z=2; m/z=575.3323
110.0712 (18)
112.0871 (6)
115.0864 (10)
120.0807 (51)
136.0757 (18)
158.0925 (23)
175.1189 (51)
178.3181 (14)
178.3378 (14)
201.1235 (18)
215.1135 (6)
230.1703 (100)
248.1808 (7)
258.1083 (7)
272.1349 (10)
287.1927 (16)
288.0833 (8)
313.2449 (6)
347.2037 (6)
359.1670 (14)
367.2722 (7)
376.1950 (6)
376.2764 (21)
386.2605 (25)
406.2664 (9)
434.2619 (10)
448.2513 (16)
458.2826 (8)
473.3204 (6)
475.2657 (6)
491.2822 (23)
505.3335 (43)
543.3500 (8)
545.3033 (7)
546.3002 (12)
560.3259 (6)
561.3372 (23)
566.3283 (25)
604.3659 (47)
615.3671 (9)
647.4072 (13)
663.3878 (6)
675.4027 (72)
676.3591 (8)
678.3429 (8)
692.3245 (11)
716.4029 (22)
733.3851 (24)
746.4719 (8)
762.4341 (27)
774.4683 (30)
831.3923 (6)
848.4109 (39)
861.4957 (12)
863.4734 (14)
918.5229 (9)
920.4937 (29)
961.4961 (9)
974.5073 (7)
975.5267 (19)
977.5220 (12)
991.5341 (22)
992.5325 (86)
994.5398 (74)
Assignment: [+229.1629]-GFGIAVSGGR
Match probability: 99%
Modifications: a TMT 6/10/11-plex tag on the N-terminus | Formula: C48[13C]4H85N14[15N]O14 | Matched intensity: 46% | Protein: Tight junction protein 2 (TJP2, Q9UDY2) | Protein positions: 43-52 | Species: Homo sapiens | Order not shown by the fragments: none
What each peak is: Imm-R-NH3 = 112.0871 | Imm-F = 120.0807 | y1-NH3 = 158.0925 | y1 = 175.1189 | y2-NH3 = 215.1135 | cleaved tag = 230.1703 | y3-NH3 = 272.1349 | b1 = 287.1927 | y4-NH3 = 359.1670 | y4 = 376.1950 | a2 = 406.2664 | b2 = 434.2619 | y5 = 475.2657 | b3 = 491.2822 | y6 = 546.3002 | precursor-H2O++ = 566.3283 | b4 = 604.3659 | a5 = 647.4072 | b5 = 675.4027 | y8 = 716.4029 | a6 = 746.4719 | b6 = 774.4683 | b7 = 861.4957 | y9 = 863.4734 | b8 = 918.5229

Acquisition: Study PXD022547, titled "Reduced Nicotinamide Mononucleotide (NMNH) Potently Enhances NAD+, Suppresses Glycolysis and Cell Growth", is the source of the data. The sample material stems from Homo sapiens. The sample: material: cultured cells. Digestion: trypsin. Data were collected with HCD fragmentation on Orbitrap Fusion Lumos.